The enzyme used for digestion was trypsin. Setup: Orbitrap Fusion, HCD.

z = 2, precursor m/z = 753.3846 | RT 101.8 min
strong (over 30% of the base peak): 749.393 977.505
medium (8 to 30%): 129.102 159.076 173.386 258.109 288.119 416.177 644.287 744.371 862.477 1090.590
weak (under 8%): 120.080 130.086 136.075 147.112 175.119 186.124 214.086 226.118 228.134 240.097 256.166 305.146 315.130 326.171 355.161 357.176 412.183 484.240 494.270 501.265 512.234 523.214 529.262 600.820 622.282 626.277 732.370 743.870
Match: TGEQIDIPASYGVR [very high, 99%]
PTMs: none | Molecular formula: C65H104N18O23 | Theoretical neutral mass: 1504.7522 Da | Share of listed intensity explained: 79% | Bond coverage: 8 of 13 | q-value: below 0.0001 | Precursor neutral mass: 1504.755 Da
Annotation: [(749.393, "y7"), (977.505, "y9"), (862.477, "y8"), (416.177, "b4"), (1090.590, "y10"), (288.119, "b3"), (258.109, "int(EQ)"), (644.287, "b6"), (744.371, "precursor-H2O++"), (159.076, "b2"), (529.262, "b5"), (136.075, "imm. Y"), (175.119, "y1"), (240.097, "int(EQ-H2O)"), (315.130, "int(GEQ)"), (600.820, "y11-H2O++"), (626.277, "b6-H2O"), (501.265, "a5"), (357.176, "int(QID)"), (326.171, "int(DIP)"), (732.370, "y7-NH3"), (494.270, "y4"), (512.234, "b5-NH3")]